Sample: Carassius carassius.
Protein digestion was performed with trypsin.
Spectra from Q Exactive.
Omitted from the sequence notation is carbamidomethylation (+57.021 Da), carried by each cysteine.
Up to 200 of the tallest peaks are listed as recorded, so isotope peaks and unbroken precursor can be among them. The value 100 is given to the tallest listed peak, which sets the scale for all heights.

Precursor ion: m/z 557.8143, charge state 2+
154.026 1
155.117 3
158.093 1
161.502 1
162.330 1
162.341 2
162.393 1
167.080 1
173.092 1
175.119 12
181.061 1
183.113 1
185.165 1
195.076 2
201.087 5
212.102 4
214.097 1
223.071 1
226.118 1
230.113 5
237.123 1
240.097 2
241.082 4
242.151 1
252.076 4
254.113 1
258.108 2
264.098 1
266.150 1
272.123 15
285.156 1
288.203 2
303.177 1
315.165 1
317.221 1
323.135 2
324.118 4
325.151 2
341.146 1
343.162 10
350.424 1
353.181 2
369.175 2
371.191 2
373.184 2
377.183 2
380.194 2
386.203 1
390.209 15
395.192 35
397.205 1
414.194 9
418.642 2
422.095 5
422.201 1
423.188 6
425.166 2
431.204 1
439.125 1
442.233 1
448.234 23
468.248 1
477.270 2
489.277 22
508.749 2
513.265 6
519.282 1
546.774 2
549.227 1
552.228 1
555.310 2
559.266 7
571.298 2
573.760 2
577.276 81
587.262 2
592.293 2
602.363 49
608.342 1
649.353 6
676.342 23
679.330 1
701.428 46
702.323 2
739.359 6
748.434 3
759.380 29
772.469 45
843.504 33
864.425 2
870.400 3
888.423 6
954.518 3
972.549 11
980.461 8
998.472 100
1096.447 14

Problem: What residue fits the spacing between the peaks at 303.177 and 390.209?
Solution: The spacing comes out at 87.032. That corresponds to serine (S), residue mass 87.032.

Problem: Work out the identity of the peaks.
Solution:
y1-NH3 158.093
y1 175.119
int. AAV 242.151
b3-H2O 254.113
b3 272.123
y2 303.177
a4 315.165
b4-H2O 325.151
b4 343.162
int. EAAV 371.191
y3-NH3 373.184
a5 386.203
y3 390.209
b5 414.194
y4 489.277
b6 513.265
y5 602.363
b7-H2O 608.342
y6 701.428
y7 772.469
y8 843.504
y9 972.549

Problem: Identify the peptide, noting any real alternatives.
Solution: AAEAAVLVSQR [secure, 99%]

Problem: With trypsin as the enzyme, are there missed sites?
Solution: No missed cleavages.

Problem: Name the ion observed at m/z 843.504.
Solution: Peak m/z 843.504 -> y8: the last 8 residues (AAVLVSQR), charge 1+.